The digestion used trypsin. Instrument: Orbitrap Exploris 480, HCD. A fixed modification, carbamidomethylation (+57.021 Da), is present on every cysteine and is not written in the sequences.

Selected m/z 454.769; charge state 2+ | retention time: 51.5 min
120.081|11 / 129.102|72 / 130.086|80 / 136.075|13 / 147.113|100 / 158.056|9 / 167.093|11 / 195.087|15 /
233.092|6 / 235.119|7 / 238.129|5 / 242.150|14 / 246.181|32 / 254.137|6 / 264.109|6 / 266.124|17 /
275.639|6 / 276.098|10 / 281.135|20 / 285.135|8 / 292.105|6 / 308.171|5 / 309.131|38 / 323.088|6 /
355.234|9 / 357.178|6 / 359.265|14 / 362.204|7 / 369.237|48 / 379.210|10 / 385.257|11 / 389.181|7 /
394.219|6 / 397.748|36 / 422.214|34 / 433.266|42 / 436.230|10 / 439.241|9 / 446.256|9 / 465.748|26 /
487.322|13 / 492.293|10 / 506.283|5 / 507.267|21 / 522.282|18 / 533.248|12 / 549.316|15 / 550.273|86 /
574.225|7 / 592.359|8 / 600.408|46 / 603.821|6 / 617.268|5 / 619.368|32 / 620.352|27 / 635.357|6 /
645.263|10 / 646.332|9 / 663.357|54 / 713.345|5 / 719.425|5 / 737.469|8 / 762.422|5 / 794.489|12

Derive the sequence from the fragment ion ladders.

Precursor neutral mass is 907.523 Da (m/z 454.769, charge state 2+).

y series, C-terminal end first, starting from the mass of water plus a proton (19.018):
y1 147.113: +128.095 = K
y2 246.181: +99.068 = V
y3 359.265: +113.084 = L/I
y4 487.322: +128.057 = Q
y5 600.408: +113.086 = L/I
y6 737.469: +137.061 = H
y7 794.489: +57.020 = G
Delta mass, final y ion to intact peptide (MH+): 114.04 = a mass that would fit N, or G + G

Series: b; read from: N-terminus; start: a proton (1.007):
b? 309.131: +308.124 = a gap, left open
b? 422.214: +113.083 = L/I
b? 550.273: +128.059 = Q
b? 663.357: +113.084 = L/I
b? 762.422: +99.065 = V
The gap from the last b ion to the whole peptide (MH+, less water) is 128.10, which corresponds to K

Putting the steps together: <114.04>GHLQLVK. This is not a full sequence. Each L may be isoleucine.

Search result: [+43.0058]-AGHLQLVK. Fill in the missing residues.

114.04: [+43.0058]-A, 114.043 by calculation
Whole peptide: calculated 907.524 Da, measured 907.523.

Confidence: very likely, 90%
Marked peaks: 129.10 y1-H2O+ | 130.09 y1-NH3+ | 147.11 y1+ | 167.09 int(GH-CO) | 195.09 int(GH) | 242.15 int(LQ) | 246.18 y2+ | 275.64 b5++ | 281.14 a3+ | 308.17 int(GHL) | 309.13 b3+ | 355.23 int(LQL) | 359.27 y3+ | 369.24 y6++ | 379.21 int(HLQ) | 394.22 a4+ | 397.75 y7++ | 422.21 b4+ | 436.23 int(GHLQ) | 446.26 p-NH3++ | 487.32 y4+ | 492.29 int(HLQL) | 522.28 a5+ | 533.25 b5-NH3+ | 550.27 b5+ | 600.41 y5+ | 646.33 b6-NH3+ | 663.36 b6+ | 737.47 y6+ | 762.42 b7+ | 794.49 y7+